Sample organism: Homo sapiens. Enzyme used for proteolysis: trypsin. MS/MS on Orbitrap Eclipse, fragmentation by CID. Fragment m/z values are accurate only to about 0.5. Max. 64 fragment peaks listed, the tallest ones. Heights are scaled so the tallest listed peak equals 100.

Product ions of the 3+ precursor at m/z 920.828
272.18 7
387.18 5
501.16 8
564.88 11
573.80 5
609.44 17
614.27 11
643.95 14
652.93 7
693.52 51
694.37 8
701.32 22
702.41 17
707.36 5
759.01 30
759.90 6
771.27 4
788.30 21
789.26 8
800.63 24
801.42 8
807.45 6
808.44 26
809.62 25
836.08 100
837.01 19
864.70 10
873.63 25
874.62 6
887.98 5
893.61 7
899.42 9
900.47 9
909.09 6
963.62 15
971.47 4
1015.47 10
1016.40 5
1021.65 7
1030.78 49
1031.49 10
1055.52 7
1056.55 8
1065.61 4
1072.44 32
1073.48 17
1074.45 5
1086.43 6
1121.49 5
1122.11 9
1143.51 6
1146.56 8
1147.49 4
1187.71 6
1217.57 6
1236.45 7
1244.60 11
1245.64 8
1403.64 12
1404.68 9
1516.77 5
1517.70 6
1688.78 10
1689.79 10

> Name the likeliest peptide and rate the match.
(+304.21)-SISDPQTLASVLTAGVQSSLNDPR
Chance of being right: 0.99

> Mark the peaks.
m/z 272.18: y2
m/z 387.18: y3
m/z 501.16: y4
m/z 614.27: y5
m/z 701.32: y6
m/z 788.30: y7
m/z 1015.47: y9
m/z 1072.44: y10
m/z 1143.51: y11
m/z 1244.60: y12
m/z 707.36: b4
m/z 1146.56: b8
m/z 573.80: b8(2+)
m/z 1217.57: b9
m/z 609.44: b9(2+)
m/z 1403.64: b11
m/z 1516.77: b12
m/z 759.01: b12(2+)
m/z 1688.78: b14
m/z 873.63: b15(2+)
m/z 1030.78: b18(2+)
m/z 1187.71: b21(2+)
m/z 771.27: y7-NH3
m/z 899.42: y8-NH3
m/z 1055.52: y10-NH3
m/z 693.52: b11-H2O(2+)
m/z 800.63: b13-H2O(2+)
m/z 836.08: b14-H2O(2+)
m/z 1021.65: b18-H2O(2+)
m/z 1121.49: b20-H2O(2+)
m/z 864.70: y17(2+) or b15-H2O(2+)
m/z 789.26: y7 13C
m/z 1073.48: y10 13C
m/z 1147.49: b8 13C
m/z 1245.64: y12 13C
m/z 1404.68: b11 13C
m/z 1517.70: b12 13C
m/z 1689.79: b14 13C

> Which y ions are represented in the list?
y2, y3, y4, y5, y6, y7, y9, y10, y11 and y12.

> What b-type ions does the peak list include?
b4, b8, b9, b11, b12, b14, b15, b18 and b21.

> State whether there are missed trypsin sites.
None were missed.

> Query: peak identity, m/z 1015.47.
Peak m/z 1015.47 -> y9: the last 9 residues (VQSSLNDPR), charge 1+.